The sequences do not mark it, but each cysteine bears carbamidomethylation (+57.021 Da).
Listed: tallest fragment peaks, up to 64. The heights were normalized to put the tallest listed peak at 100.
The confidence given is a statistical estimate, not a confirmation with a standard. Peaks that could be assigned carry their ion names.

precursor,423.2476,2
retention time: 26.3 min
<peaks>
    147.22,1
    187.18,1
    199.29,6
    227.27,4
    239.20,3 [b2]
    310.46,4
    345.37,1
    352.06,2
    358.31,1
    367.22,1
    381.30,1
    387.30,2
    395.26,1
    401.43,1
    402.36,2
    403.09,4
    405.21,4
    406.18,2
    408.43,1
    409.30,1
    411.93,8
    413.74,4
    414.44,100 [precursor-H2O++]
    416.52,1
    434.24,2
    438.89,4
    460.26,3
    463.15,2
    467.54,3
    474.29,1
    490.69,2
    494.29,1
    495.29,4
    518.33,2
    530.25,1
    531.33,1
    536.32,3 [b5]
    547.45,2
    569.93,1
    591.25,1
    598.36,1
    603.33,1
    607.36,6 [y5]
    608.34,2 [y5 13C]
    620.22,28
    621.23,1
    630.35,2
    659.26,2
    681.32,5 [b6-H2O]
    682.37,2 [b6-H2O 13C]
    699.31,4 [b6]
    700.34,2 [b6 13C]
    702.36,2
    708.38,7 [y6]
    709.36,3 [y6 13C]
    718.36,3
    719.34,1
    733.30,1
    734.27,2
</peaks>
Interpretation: HTLLAYK (confident, 99%)
Chemical formula: C40H64N10O10 | Mass error: -0.0 ppm | Share of listed intensity explained: 51% | Bonds covered: 4 of 6 | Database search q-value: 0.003 | From protein: 14-3-3-like protein (P52908) | Protein's organism: Chlamydomonas reinhardtii | Measured neutral mass: 844.481 Da | Cleavage: one end was not made by the enzyme | Residues the ladder does not order: L3-A5

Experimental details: Taxon: Chlamydomonas reinhardtii. Sample details: run type: fraction series; material: whole cells; fraction: 50. Enzymatic digestion was performed using trypsin. Spectra were acquired by CID fragmentation. Fragment tolerance: 0.5 m/z.